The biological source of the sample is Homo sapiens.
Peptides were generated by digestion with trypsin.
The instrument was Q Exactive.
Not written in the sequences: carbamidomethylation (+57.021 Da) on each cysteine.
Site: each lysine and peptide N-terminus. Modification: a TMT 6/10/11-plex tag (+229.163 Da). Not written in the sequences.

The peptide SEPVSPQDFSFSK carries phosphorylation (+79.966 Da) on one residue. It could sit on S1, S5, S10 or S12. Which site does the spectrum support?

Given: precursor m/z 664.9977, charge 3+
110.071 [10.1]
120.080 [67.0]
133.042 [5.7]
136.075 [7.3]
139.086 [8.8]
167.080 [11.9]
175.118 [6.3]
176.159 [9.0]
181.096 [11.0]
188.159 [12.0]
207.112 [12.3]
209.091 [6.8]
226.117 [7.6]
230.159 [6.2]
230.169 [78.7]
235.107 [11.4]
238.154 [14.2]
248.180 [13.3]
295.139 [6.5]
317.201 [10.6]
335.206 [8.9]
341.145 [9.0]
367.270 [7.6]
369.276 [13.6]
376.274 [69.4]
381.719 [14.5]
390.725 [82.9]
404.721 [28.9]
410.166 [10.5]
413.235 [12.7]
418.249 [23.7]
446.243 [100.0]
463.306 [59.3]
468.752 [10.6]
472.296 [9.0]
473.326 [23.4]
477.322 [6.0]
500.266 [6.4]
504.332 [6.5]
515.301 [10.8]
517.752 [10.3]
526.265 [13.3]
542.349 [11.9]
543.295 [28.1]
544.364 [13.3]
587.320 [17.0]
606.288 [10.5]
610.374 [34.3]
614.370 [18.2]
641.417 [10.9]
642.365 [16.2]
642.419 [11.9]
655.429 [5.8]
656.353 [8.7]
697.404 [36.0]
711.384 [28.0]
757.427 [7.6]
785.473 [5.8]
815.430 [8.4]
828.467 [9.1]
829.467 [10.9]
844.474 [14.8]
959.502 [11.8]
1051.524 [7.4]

Position of the modification: S5. Written out: SEPVS(ph)PQDFSFSK. Ion(s) b2+ at 446.243, b3+ at 543.295 and b4+ at 642.365: match for S5, no match for S1. A modification at S5 accounts for y4+ at 697.404, y5+ at 844.474 and y6+ at 959.502, whereas one at S10 does not. y2+ at 463.306, y3+ at 610.374 and y4+ at 697.404 can be matched with the modification on S5, but not with it on S12.

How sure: 99%
Labelled peaks: 120.080 Imm-F, 207.112 int FS-CO, 226.117 int PQ, 230.169 intact tag, 235.107 int FS, 317.201 b1+, 341.145 int PQD, 376.274 y1+, 418.249 a2+, 446.243 b2+, 463.306 y2+, 515.301 a3+, 543.295 b3+, 610.374 y3+, 614.370 a4+, 642.365 b4+, 697.404 y4+, 711.384 b5-H3PO4+, 844.474 y5+, 959.502 y6+, 1051.524 b8-H3PO4+